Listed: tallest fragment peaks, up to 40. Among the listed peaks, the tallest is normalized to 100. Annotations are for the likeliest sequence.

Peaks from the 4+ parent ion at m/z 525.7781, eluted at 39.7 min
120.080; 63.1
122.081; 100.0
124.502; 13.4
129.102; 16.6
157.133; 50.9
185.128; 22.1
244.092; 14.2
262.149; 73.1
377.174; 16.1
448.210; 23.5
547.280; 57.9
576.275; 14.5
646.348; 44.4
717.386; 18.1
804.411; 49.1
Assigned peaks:
- 262.149: y2
- 547.280: y5
- 157.133: a2
- 804.411: y8
- 646.348: y6
- 448.210: y4
- 185.128: b2
- 717.386: y7
- 377.174: y3
- 244.092: internal NE
Ranked matches:
- AIVAEVNEAASGALSAVVADSR (prob. 0.90)
PTMs: none; Theoretical neutral mass: 2099.0859 Da; Explained intensity: 64%; Bonds covered: 8 of 21; Source protein: Large ribosomal subunit protein uL10 (rplJ, Q9KV32); Protein's organism: Vibrio cholerae; Precursor neutral mass: 2099.083 Da

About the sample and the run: The sample analysed here came from Vibrio cholerae O1 biovar El Tor str. N16961. Recorded for this sample: material: cell lysate immunoprecipitate; genotype: wild type with empty vector control; treatment: anti-FLAG pull-down; medium: LB; time: mid-log phase. Protease: trypsin. Note that the data were acquired on Q Exactive Plus with HCD fragmentation.